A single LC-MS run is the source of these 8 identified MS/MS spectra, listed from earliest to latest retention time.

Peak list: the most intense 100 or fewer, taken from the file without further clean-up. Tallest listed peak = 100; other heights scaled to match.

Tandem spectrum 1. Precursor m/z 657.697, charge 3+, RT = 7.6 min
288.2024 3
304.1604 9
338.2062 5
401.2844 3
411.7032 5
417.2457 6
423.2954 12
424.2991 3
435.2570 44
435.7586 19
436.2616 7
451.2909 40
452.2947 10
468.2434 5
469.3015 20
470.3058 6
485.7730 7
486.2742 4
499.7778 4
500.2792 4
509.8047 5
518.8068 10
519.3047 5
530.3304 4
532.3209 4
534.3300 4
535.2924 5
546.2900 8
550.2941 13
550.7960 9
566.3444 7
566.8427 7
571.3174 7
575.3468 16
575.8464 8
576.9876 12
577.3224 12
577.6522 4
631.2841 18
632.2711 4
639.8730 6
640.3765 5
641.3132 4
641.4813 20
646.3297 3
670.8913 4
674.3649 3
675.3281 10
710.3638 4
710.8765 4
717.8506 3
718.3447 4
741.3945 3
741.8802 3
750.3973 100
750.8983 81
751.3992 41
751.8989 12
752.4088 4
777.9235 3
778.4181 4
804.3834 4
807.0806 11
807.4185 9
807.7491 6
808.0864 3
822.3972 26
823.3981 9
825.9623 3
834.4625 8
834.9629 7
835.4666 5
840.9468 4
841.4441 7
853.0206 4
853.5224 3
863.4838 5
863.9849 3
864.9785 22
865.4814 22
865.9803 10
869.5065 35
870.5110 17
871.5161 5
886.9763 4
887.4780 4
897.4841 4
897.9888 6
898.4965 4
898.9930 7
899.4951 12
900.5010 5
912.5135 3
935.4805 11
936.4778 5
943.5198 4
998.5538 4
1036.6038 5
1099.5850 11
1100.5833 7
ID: EIPVLSLANVLFEEIER
Est. probability: 99%
PTMs: none
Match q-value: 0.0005
Stretches of unproven order: E1-I2, P3-V10, E16-R17
Fragment assignments:
mz,ion
822.3972,y6+
864.9785,y15++
865.4814,y15++ M+1
576.9876,y15+++
577.3224,y15+++ M+1
935.4805,y7+
675.3281,y5+
865.9803,y15++ M+2
823.3981,y6+ M+1
304.1604,y2+
546.2900,y4+
417.2457,y3+
936.4778,y7+ M+1
1036.6038,b10+
411.7032,y6++
468.2434,y7++
534.3300,b5-H2O+
577.6522,y15+++ M+2
804.3834,y6-H2O+
912.5135,y16-H2O++

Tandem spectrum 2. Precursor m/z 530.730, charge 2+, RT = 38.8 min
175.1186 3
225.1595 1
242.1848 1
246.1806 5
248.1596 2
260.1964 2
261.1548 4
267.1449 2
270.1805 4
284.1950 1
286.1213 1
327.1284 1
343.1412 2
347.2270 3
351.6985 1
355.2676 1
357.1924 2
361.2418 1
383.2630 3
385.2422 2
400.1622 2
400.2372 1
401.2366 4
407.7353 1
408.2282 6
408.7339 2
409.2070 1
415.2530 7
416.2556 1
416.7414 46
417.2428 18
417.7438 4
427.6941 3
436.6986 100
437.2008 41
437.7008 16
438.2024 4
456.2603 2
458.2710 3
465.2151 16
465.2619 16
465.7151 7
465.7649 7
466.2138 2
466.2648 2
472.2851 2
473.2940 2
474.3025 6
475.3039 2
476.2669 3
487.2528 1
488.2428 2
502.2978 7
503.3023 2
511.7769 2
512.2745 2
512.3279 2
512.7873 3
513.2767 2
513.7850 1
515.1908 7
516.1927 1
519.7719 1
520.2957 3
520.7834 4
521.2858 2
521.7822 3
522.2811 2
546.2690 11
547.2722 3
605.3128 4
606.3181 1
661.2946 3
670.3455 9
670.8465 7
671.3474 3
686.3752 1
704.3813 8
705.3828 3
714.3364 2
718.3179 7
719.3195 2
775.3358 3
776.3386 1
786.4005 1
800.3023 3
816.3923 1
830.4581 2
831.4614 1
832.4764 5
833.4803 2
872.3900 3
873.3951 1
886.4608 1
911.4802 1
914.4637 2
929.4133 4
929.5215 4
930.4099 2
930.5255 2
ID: MGPGGDGPMGGK
Est. probability: 99%
PTMs: none
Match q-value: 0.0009
Stretches of unproven order: G7-M9, G10-K12
Fragment assignments:
mz,ion
436.6986,y10++
437.2008,y10++ M+1
465.2151,y11++
437.7008,y10++ M+2
546.2690,y6+
515.1908,b6+
465.7151,y11++ M+1
718.3179,y8+
929.4133,y11+
261.1548,y3+
438.2024,y10++ M+3
872.3900,y10+
775.3358,y9+
661.2946,y7+
800.3023,b9+
427.6941,y10-H2O++
547.2722,y6+ M+1
343.1412,b4+
466.2138,y11++ M+2
719.3195,y8+ M+1
400.1622,b5+
930.4099,y11+ M+1
286.1213,b3+
776.3386,y9+ M+1
516.1927,b6+ M+1
327.1284,int. PGGD
873.3951,y10+ M+1

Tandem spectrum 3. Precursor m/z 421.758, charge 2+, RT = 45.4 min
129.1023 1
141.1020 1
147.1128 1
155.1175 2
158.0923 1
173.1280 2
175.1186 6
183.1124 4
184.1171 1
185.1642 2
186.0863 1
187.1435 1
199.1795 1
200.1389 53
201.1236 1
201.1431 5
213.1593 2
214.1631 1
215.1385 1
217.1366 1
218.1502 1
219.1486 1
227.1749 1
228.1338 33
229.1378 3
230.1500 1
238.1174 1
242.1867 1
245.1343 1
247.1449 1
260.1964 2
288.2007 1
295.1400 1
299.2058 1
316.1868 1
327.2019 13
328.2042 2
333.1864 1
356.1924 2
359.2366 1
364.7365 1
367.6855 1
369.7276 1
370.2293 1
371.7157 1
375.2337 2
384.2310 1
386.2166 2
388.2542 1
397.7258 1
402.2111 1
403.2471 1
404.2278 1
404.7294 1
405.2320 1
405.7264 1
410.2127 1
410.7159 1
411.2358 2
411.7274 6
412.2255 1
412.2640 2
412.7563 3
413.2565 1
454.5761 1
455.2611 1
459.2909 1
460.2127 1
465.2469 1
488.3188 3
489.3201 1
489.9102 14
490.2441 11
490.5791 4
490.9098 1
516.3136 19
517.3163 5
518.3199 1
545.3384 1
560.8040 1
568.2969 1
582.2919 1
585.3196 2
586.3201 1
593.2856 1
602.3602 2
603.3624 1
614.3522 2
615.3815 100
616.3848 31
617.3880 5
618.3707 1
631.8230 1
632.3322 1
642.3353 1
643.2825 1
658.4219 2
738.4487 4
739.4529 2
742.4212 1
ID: NIVGAGLAK
Est. probability: 90%
PTMs: none
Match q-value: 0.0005
Stretches of unproven order: G6-L7
Fragment assignments:
mz,ion
615.3815,y7+
200.1389,a2+
228.1338,b2+
616.3848,y7+ M+1
516.3136,y6+
327.2019,b3+
517.3163,y6+ M+1
617.3880,y7+ M+2
201.1431,a2+ M+1
229.1378,b2+ M+1
412.7563,precursor-H2O++
328.2042,b3+ M+1
213.1593,int. IV
185.1642,int. IV-CO
201.1236,y2-NH3+
388.2542,y4+
413.2565,precursor-H2O++ M+1
364.7365,y8++
459.2909,y5+
129.1023,y1-H2O+
299.2058,a3+
230.1500,y5++
455.2611,b5+
518.3199,y6+ M+2
186.0863,int. GAG
147.1128,y1+
218.1502,y2+
214.1631,int. IV M+1

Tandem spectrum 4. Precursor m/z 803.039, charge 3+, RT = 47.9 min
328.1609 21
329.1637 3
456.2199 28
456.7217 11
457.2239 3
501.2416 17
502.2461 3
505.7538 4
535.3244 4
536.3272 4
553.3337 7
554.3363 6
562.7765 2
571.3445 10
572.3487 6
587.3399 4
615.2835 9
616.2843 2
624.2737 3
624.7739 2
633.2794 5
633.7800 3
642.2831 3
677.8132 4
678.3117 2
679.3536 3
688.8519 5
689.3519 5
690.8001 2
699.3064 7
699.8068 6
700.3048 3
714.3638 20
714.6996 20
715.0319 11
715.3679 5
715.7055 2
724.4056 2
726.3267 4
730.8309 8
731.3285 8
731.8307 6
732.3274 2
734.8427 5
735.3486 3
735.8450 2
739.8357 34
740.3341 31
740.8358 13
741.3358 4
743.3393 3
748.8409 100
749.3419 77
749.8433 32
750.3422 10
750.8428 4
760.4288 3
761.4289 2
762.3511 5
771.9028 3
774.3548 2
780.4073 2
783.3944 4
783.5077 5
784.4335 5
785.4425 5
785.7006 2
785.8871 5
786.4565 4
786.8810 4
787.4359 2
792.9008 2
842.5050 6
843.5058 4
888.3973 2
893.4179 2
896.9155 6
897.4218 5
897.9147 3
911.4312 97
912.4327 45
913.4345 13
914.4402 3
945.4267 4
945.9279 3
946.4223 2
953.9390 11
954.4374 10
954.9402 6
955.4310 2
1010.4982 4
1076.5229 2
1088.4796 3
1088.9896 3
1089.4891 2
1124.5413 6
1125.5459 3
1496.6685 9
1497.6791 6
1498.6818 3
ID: EAHGWTSSPSATANVPAQNPGDGR
Est. probability: 90%
PTMs: none
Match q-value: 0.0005
Stretches of unproven order: E1-A13, P16-A17, P20-D22, G23-R24
Fragment assignments:
mz,ion
748.8409,b15++
911.4312,y9+
749.3419,b15++ M+1
912.4327,y9+ M+1
739.8357,b15-H2O++
749.8433,b15++ M+2
740.3341,b15-H2O++ M+1
456.2199,y9++
501.2416,y5+
913.4345,y9+ M+2
740.8358,b15-H2O++ M+2
456.7217,y9++ M+1
953.9390,b19++
750.3422,b15++ M+3
954.4374,b19++ M+1
615.2835,y6+
1496.6685,b15+
699.3064,b14++
699.8068,b14++ M+1
1497.6791,b15+ M+1
896.9155,b18++
954.9402,b19++ M+2
1124.5413,y11+
897.4218,b18++ M+1
633.2794,b13-H2O++
741.3358,b15-H2O++ M+3
945.4267,b19-NH3++
1010.4982,y10+
505.7538,y10++
1088.4796,b22++
642.2831,b13++
1125.5459,y11+ M+1
502.2461,y5+ M+1
633.7800,b13-H2O++ M+1
743.3393,y7+
945.9279,b19-NH3++ M+1
700.3048,b14++ M+2
457.2239,y9++ M+2
914.4402,y9+ M+3
1088.9896,b22++ M+1
1498.6818,b15+ M+2
1089.4891,b22++ M+2
893.4179,y9-H2O+
690.8001,b14-NH3++
888.3973,b18-NH3++
616.2843,y6+ M+1
562.7765,y11++
946.4223,b19-NH3++ M+2

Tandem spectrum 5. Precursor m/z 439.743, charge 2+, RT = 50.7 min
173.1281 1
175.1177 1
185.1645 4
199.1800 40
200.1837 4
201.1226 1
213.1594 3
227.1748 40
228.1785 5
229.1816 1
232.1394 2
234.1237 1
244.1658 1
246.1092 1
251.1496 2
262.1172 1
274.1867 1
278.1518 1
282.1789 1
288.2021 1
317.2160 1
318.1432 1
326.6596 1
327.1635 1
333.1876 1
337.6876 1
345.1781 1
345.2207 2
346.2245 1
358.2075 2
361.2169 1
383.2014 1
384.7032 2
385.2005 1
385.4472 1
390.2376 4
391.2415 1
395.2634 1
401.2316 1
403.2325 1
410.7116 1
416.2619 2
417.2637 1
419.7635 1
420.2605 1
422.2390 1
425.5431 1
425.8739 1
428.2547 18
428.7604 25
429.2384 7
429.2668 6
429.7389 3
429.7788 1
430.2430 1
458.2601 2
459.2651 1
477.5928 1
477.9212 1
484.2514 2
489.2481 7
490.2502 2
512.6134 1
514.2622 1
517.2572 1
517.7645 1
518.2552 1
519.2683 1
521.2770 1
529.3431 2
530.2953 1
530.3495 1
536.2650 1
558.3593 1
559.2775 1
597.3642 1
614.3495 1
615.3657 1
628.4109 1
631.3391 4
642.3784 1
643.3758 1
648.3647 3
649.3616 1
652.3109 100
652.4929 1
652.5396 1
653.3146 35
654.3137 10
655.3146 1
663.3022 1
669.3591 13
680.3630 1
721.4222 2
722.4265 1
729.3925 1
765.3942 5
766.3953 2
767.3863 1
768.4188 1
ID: ILYMNPK
Est. probability: 98%
PTMs: none
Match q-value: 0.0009
Stretches of unproven order: P6-K7
Fragment assignments:
mz,ion
652.3109,y5+
199.1800,a2+
227.1748,b2+
653.3146,y5+ M+1
654.3137,y5+ M+2
489.2481,y4+
765.3942,y6+
228.1785,b2+ M+1
200.1837,a2+ M+1
390.2376,b3+
766.3953,y6+ M+1
358.2075,y3+
490.2502,y4+ M+1
655.3146,y5+ M+3
244.1658,y2+
326.6596,y5++
391.2415,b3+ M+1
521.2770,b4+
318.1432,y5-NH3++
383.2014,y6++
229.1816,b2+ M+2

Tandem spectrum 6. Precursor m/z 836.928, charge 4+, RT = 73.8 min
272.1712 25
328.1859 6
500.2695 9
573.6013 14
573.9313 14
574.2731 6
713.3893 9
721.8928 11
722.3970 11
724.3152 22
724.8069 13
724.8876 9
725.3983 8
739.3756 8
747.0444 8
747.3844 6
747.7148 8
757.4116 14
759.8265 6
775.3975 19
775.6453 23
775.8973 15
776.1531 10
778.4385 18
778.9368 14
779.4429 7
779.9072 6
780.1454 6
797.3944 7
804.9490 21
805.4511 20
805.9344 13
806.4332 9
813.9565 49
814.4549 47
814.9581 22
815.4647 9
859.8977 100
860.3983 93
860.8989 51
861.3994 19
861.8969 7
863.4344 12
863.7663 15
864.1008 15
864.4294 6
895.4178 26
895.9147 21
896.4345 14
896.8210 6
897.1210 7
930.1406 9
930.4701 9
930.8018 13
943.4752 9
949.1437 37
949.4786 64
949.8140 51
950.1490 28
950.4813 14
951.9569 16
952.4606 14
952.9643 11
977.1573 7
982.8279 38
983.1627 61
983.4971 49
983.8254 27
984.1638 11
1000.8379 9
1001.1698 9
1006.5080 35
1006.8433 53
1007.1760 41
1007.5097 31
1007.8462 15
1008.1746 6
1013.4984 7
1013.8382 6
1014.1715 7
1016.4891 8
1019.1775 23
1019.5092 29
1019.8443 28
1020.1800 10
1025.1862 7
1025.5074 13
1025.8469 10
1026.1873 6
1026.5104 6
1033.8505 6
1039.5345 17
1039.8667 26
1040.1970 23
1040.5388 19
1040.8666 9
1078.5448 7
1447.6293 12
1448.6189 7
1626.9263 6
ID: LDVATGTVTTVAGKGALAPGMDDGIGGAASFRDPR
Est. probability: 99%
PTMs: none
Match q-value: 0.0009
Stretches of unproven order: L1-D2, T7-V8, T9-A12, G13-A16, P19-D33, P34-R35
Fragment assignments:
mz,ion
859.8977,y17++
860.3983,y17++ M+1
949.4786,y30+++ M+1
983.1627,y31+++ M+1
1006.8433,y32+++ M+1
949.8140,y30+++ M+2
860.8989,y17++ M+2
983.4971,y31+++ M+2
813.9565,b18++
814.4549,b18++ M+1
1007.1760,y32+++ M+2
982.8279,y31+++
949.1437,y30+++
1006.5080,y32+++
1007.5097,y32+++ M+3
950.1490,y30+++ M+3
983.8254,y31+++ M+3
1039.8667,y33+++ M+1
895.4178,y18++
272.1712,y2+
1040.1970,y33+++ M+2
814.9581,b18++ M+2
895.9147,y18++ M+1
804.9490,b18-H2O++
805.4511,b18-H2O++ M+1
1040.5388,y33+++ M+3
861.3994,y17++ M+3
778.4385,b17++
1039.5345,y33+++
951.9569,y19++
863.7663,y27+++ M+1
864.1008,y27+++ M+2
573.6013,y17+++
757.4116,b8+
952.4606,y19++ M+1
573.9313,y17+++ M+1
778.9368,b17++ M+1
930.8018,y29+++ M+2
863.4344,y27+++
721.8928,b16++
722.3970,b16++ M+1
952.9643,y19++ M+2
815.4647,b18++ M+3
930.4701,y29+++ M+1
930.1406,y29+++
500.2695,b5+
713.3893,b16-NH3++
739.3756,y23+++
1016.4891,y10-NH3+
779.4429,b17++ M+2
1025.1862,b33+++
328.1859,b3+
864.4294,y27+++ M+3
1626.9263,b18+

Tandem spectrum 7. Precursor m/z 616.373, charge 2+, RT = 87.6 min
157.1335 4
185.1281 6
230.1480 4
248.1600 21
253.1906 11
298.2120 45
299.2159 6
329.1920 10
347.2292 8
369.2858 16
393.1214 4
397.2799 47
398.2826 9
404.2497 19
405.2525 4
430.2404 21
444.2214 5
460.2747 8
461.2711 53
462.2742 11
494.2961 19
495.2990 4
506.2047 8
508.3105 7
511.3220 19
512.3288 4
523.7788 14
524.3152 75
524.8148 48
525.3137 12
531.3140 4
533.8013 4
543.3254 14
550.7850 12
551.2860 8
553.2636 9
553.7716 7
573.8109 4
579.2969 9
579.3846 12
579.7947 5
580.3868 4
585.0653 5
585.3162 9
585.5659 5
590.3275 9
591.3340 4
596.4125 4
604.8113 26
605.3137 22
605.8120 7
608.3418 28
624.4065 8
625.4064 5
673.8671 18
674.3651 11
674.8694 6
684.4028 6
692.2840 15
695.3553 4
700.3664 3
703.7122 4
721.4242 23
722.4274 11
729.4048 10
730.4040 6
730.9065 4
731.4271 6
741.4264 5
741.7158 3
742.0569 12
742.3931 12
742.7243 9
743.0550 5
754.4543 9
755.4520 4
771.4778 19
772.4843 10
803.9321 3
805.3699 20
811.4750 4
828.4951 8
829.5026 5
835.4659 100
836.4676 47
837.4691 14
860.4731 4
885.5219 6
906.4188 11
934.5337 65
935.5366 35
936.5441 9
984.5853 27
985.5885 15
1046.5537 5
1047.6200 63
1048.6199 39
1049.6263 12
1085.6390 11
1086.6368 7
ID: AILVNIFGGVTK
Est. probability: 99%
PTMs: none
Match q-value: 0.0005
Stretches of unproven order: A1-I2
Fragment assignments:
mz,ion
835.4659,y8+
524.3152,y10++
934.5337,y9+
1047.6200,y10+
461.2711,y5+
524.8148,y10++ M+1
836.4676,y8+ M+1
397.2799,b4+
298.2120,b3+
1048.6199,y10+ M+1
935.5366,y9+ M+1
608.3418,y6+
984.5853,b10+
721.4242,y7+
248.1600,y2+
404.2497,y4+
494.2961,b5-NH3+
511.3220,b5+
771.4778,b7+
369.2858,a4+
985.5885,b10+ M+1
837.4691,y8+ M+2
1049.6263,y10+ M+2
525.3137,y10++ M+2
1085.6390,b11+
462.2742,y5+ M+1
722.4274,y7+ M+1
772.4843,b7+ M+1
398.2826,b4+ M+1
754.4543,b7-NH3+
590.3275,y6-H2O+
936.5441,y9+ M+2
347.2292,y3+
828.4951,b8+
624.4065,b6+
1086.6368,b11+ M+1
299.2159,b3+ M+1
185.1281,b2+
885.5219,b9+
625.4064,b6+ M+1
829.5026,b8+ M+1
755.4520,b7-NH3+ M+1
495.2990,b5-NH3+ M+1
512.3288,b5+ M+1
591.3340,y6-H2O+ M+1
230.1480,y2-H2O+
405.2525,y4+ M+1
157.1335,a2+
811.4750,b8-NH3+
596.4125,a6+

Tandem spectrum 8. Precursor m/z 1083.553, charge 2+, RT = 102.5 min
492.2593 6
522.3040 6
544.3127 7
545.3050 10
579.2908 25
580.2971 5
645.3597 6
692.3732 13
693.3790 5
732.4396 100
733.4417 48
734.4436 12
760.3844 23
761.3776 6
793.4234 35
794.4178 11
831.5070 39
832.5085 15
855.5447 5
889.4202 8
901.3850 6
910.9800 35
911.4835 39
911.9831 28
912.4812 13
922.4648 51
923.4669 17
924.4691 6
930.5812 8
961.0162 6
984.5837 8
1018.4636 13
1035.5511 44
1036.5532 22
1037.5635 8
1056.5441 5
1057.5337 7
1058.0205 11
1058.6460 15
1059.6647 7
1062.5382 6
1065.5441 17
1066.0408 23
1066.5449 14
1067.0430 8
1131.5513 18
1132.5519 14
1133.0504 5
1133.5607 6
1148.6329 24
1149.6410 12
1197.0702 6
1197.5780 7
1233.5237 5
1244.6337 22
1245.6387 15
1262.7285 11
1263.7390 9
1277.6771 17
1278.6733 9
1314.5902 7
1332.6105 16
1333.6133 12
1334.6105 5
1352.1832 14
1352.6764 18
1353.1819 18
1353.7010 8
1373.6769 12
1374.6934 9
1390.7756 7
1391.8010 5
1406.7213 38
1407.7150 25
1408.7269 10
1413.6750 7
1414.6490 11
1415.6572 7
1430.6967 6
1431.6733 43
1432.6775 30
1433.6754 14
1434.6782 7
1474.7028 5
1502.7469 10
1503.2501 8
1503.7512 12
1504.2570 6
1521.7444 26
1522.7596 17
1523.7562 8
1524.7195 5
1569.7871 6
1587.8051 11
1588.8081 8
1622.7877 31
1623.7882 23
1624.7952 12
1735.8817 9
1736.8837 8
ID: GKGSTLTDEEIIETISSMVR
Est. probability: 99%
PTMs: none
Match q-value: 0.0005
Stretches of unproven order: G1-T5, S17-R20
Fragment assignments:
mz,ion
922.4648,y8+
1035.5511,y9+
1406.7213,y12+
793.4234,y7+
1622.7877,y14+
1521.7444,y13+
1407.7150,y12+ M+1
579.2908,y5+
1148.6329,y10+
760.3844,b8+
1623.7882,y14+ M+1
1036.5532,y9+ M+1
1244.6337,b12+
1131.5513,b11+
1277.6771,y11+
923.4669,y8+ M+1
1522.7596,y13+ M+1
1245.6387,b12+ M+1
1132.5519,b11+ M+1
692.3732,y6+
1018.4636,b10+
1149.6410,y10+ M+1
1373.6769,b13+
1624.7952,y14+ M+2
1587.8051,b15+
1408.7269,y12+ M+2
1278.6733,y11+ M+1
1735.8817,y15+
1037.5635,y9+ M+2
1523.7562,y13+ M+2
1588.8081,b15+ M+1
889.4202,b9+
1736.8837,y15+ M+1
544.3127,b6+
1133.5607,b11+ M+2
645.3597,b7+
492.2593,y4+
761.3776,y13++
1569.7871,b15-H2O+
924.4691,y8+ M+2
693.3790,y6+ M+1
580.2971,y5+ M+1

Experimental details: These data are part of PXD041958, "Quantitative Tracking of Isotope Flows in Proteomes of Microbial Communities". Chemoautotrophic acid mine drainage biofilms grown in laboratory bioreactors with (15NH4)2SO4 as nitrogen source; whole-cell protein extract digested and analysed by LC-MS/MS on an LTQ Orbitrap Velos with Orbitrap MS2. Conditions of this sample: organism: acid mine drainage microbial community; material: biofilm; time: time point 0; setting: laboratory bioreactor, 40 °C, aerobic. Enzymatic digestion was performed using trypsin. Tandem mass spectra were obtained on LTQ Orbitrap Velos by means of CID fragmentation.